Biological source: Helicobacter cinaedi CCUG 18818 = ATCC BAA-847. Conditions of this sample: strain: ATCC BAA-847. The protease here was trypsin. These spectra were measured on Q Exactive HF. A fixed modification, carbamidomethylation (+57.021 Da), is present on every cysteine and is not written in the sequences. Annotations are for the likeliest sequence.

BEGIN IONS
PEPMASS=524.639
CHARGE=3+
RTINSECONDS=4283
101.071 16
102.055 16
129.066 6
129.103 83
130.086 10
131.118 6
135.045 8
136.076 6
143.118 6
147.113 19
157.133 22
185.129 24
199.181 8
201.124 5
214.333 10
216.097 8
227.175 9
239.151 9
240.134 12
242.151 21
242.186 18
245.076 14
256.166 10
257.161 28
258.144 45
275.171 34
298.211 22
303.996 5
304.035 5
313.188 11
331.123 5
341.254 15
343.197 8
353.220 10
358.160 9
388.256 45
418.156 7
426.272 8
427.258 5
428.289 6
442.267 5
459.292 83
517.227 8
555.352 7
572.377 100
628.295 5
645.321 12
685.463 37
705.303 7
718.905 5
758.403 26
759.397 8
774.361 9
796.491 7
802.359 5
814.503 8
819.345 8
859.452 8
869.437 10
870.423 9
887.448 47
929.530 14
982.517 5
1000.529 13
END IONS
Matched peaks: y1+ +K = 147.113 | y2+ +Q = 275.171 | y3+ +L = 388.256 | y4+ +A = 459.292 | y5+ +L = 572.377 | y6+ +I = 685.463 | y7+ +E = 814.503 | y8+ +D = 929.530 | b2+ +IK = 242.186 | b3+ +V = 341.254 | b4+ +S = 428.289 | b7+ +SQD = 758.403 | b8+ +E = 887.448 | b9+ +I = 1000.529 | y1-H2O+ = 129.103 | y1-NH3+ = 130.086 | y2-H2O+ = 257.161 | y2-NH3+ = 258.144 | y4-NH3+ = 442.267 | y5-NH3+ = 555.352 | y7-H2O+ = 796.491 | b6-H2O++ = 313.188 | b8-H2O+ = 869.437 | b8-NH3+ = 870.423 | b9-H2O+ = 982.517 | a8+ = 859.452 | internal LA-CO = 157.133 | internal LA = 185.129 | internal IL-CO = 199.181 | internal SQ = 216.097 | internal IL = 227.175 | internal LQ = 242.151 | internal DE = 245.076 | internal ILA = 298.211 | internal SQD = 331.123 | internal DEI = 358.160 | internal SSQD = 418.156 | internal LALQ = 426.272 | internal EILA = 427.258 | imm(Q) = 101.071 | imm(E) = 102.055
Matches:
- IKVSSQDEILALQK, high, 99%
Modified residues: none; Formula: C69H122N18O23; Bond coverage: 11 of 13; Source protein: Uncharacterized protein (HCBAA847_0761, A0AAI8MMG8); Location: 35-48; Observed mass: 1570.895 Da